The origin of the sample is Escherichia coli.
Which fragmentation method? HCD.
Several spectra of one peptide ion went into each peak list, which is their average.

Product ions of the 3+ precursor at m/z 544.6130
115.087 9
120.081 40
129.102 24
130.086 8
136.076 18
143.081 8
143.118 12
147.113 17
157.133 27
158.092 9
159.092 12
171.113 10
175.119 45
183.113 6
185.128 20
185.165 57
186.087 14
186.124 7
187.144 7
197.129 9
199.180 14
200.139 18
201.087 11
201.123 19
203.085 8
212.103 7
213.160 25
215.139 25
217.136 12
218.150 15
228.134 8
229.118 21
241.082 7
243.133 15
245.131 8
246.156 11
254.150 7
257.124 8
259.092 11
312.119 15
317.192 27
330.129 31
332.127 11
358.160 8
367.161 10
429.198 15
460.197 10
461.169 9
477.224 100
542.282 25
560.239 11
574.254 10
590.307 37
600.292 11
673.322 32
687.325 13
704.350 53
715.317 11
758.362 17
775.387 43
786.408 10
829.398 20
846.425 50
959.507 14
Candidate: IVEEAMIAANIC(cam)AAR [99%]
Mods: carbamidomethylation on C12 | Matched intensity: 74% | Bond coverage: 11 of 14 | From protein: Exoribonuclease 2 (rnb, P30850) | Protein's organism: Escherichia coli
Fragment assignments:
115.087 9 int(AA-CO)
120.081 40 unassigned
129.102 24 unassigned
130.086 8 unassigned
136.076 18 unassigned
143.081 8 int(AA)
143.118 12 unassigned
147.113 17 unassigned
157.133 27 int(IA-CO)
158.092 9 y1-NH3
159.092 12 unassigned
171.113 10 unassigned
175.119 45 y1
183.113 6 unassigned
185.128 20 int(IA)
185.165 57 a2
186.087 14 int(AN)
186.124 7 unassigned
187.144 7 unassigned
197.129 9 unassigned
199.180 14 unassigned
200.139 18 int(NI-CO)
201.087 11 int(EA)
201.123 19 int(VE-CO)
203.085 8 int(AM)
212.103 7 unassigned
213.160 25 b2
215.139 25 unassigned
217.136 12 int(MI-CO)
218.150 15 unassigned
228.134 8 int(NI)
229.118 21 int(VE)
241.082 7 int(EE-H2O)
243.133 15 unassigned
245.131 8 int(MI)
246.156 11 y2
254.150 7 unassigned
257.124 8 int(AAN)
259.092 11 int(EE)
312.119 15 int(EEA-H2O)
317.192 27 y3
330.129 31 int(EEA)
332.127 11 int(EAM)
358.160 8 int(VEE)
367.161 10 unassigned
429.198 15 int(VEEA)
460.197 10 y4-NH3
461.169 9 int(EEAM)
477.224 100 y4
542.282 25 b5
560.239 11 unassigned
574.254 10 unassigned
590.307 37 y5
600.292 11 unassigned
673.322 32 b6
687.325 13 y6-NH3
704.350 53 y6
715.317 11 unassigned
758.362 17 y7-NH3
775.387 43 y7
786.408 10 b7
829.398 20 y8-NH3
846.425 50 y8
959.507 14 y9